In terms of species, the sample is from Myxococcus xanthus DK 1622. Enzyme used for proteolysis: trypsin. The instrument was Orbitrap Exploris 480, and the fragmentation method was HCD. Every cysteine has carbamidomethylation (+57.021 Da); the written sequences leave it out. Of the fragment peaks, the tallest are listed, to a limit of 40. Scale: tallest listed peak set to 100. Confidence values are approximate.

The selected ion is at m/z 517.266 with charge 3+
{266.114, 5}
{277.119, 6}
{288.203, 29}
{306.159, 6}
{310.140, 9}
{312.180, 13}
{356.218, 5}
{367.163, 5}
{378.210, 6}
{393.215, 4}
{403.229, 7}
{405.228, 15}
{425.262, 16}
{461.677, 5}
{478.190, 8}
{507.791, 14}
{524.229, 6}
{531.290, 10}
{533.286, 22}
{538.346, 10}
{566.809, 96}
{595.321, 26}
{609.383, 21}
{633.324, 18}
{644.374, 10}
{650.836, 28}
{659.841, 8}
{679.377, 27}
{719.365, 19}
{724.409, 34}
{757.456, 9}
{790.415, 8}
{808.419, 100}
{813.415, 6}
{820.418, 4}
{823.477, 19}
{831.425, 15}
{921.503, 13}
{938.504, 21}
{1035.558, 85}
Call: KFELDPTWQVMR (confidence 90%)
Monoisotopic mass: 1548.7759 Da | Backbone bonds with an ion: 6 of 11 | Organism: Myxococcus xanthus | Neutral mass: 1548.776 Da | Residues whose order the peaks leave open: K1-D5, M11-R12
Fragment matches: y2 (306.159), y3 (405.228), y4 (533.286), b5 (633.324), y5 (719.365), b7-H2O (813.415), y6 (820.418), b7 (831.425)
Probable co-eluting peptide: SFEGPPDVDALLHR, 3+, precursor 518.26. Ions: y2 (312.180), y3 (425.262), y4 (538.346), y5 (609.383), y6 (724.409), y7 (823.477), y8 (938.504), y9 (1035.558)